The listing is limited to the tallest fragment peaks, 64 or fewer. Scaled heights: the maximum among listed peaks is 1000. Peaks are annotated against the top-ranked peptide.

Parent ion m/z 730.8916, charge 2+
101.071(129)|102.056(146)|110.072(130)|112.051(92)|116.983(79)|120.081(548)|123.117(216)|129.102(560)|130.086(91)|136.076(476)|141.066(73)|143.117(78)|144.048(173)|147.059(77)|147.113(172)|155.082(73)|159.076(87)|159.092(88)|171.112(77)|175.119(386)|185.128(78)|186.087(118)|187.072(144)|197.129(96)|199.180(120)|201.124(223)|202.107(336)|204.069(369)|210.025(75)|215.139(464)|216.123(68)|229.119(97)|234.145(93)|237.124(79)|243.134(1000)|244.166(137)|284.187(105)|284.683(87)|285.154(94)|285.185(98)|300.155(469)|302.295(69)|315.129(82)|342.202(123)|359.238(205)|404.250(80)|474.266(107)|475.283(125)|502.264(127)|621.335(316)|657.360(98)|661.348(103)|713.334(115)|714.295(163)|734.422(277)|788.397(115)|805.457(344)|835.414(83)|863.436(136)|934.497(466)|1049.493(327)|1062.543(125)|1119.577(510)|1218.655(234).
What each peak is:
175.119,y(1)
359.238,y(3)
474.266,y(4)
621.335,y(5)
734.422,y(6)
805.457,y(7)
934.497,y(8)
1119.577,y(10)
1218.655,y(11)
243.134,b(2)
342.202,b(3)
215.139,a(2)
159.076,internal DA-CO
185.128,internal AL
186.087,internal GQ
187.072,internal DA
201.124,internal EV-CO
229.119,internal EV
285.154,internal VGQ
300.155,internal DAL
315.129,internal GQE
101.071,imm(Q)
102.056,imm(E)
120.081,imm(F)
Peptide call: LEVGQEALFDALR (0.99)
PTMs: none; Chemical formula: C65H105N17O21; Calculated monoisotopic mass: 1459.7671 Da; Share of listed intensity explained: 53%; Backbone bonds with an ion: 9 of 12; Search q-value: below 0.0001; Source protein: Uncharacterized protein (Esi_0005_0229, D8LNV3); Protein's organism: Ectocarpus siliculosus; Neutral mass: 1459.769 Da; Order not shown by the fragments: L1-E2, G4-Q5, A11-L12

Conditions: This sample is of Ectocarpus siliculosus origin. Proteolytic enzyme: trypsin. Measured on Q Exactive HF-X (HCD).